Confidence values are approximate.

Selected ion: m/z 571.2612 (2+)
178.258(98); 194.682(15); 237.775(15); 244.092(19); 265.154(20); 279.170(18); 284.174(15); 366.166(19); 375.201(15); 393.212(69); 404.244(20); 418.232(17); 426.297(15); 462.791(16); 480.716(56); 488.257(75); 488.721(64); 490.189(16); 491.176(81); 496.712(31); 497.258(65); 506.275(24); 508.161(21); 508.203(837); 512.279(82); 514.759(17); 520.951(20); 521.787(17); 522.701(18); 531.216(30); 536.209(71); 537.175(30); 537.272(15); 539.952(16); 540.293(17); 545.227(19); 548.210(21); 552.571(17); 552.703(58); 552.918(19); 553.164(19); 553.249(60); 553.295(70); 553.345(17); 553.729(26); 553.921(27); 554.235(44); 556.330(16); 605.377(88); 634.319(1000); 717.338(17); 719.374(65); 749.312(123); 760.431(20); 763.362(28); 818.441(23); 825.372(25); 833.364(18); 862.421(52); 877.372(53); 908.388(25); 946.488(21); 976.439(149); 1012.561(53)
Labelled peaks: 244.092 [NE internal], 265.154 [y2], 375.201 [y3-H2O], 393.212 [y3], 490.189 [b4-H2O], 491.176 [b4-NH3], 508.203 [b4], 537.272 [y5], 634.319 [y6], 749.312 [b7], 763.362 [y7], 877.372 [b8], 976.439 [b9]
Candidates:
  TYNEPGSQVF (very high, 99%)
Theoretical neutral mass: 1140.5088 Da; Intensity explained: 59%; Source protein: Protein polybromo-1 (PBRM1, Q86U86); Position in protein: 261-270; Precursor neutral mass: 1140.508 Da; Order not shown by the fragments: T1-N3, G6-S7

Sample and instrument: Species of origin: Homo sapiens. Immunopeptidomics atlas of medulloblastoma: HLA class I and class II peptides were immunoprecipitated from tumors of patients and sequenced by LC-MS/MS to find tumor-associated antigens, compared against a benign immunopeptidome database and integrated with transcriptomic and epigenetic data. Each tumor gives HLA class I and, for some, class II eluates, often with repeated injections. Sample conditions: material: brain tumor tissue; clinical group: medulloblastoma; extract: HLA class I immunoprecipitation (W6/32). The peptides were measured without protease digestion. Acquisition: CID on Orbitrap Fusion Lumos.